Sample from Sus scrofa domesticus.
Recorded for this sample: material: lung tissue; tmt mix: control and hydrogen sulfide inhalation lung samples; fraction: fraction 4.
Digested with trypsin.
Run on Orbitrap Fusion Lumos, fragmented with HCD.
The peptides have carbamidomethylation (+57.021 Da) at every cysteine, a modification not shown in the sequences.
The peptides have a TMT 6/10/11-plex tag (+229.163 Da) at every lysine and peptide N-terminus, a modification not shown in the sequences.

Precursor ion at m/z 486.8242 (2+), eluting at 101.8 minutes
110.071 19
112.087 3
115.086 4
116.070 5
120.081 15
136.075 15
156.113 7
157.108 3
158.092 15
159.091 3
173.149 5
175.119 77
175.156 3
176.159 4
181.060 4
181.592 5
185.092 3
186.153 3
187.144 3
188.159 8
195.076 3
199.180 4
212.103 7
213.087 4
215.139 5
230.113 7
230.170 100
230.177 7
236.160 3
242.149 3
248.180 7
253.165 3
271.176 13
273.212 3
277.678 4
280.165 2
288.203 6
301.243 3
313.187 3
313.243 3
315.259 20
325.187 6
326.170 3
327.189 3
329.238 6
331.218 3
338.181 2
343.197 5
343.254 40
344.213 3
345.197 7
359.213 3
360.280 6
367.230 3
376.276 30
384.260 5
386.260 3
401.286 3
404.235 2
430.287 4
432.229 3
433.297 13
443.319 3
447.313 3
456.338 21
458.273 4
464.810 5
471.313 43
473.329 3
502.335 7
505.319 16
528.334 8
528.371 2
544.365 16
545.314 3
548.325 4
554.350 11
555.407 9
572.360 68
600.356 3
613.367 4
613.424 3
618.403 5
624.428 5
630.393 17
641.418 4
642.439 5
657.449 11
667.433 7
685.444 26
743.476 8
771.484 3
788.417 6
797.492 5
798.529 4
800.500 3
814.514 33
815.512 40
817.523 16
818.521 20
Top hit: LGATLLR - 80%; alternatively IGATILR - 15%
Leucine and isoleucine cannot be told apart here.
Measured neutral mass: 971.634 Da
Fragment ions (top candidate): tag ion 230.170, y1+ 175.119, b4+ 572.360, b3+ 471.313, b1+ 343.254, b5+ 685.444, a1+ 315.259, y6+ 630.393, a4+ 544.365, y1-NH3+ 158.092, y2-NH3+ 271.176, a5+ 657.449, b4-H2O+ 554.350, y4+ 502.335, int GAT 230.113, b5-H2O+ 667.433, int GAT-H2O 212.103, y2+ 288.203, int GATL 343.197, y3-NH3+ 384.260, y6-NH3+ 613.367, b6+ 798.529, y3+ 401.286, a3+ 443.319, Imm-R-NH3 112.087, y1-H2O+ 157.108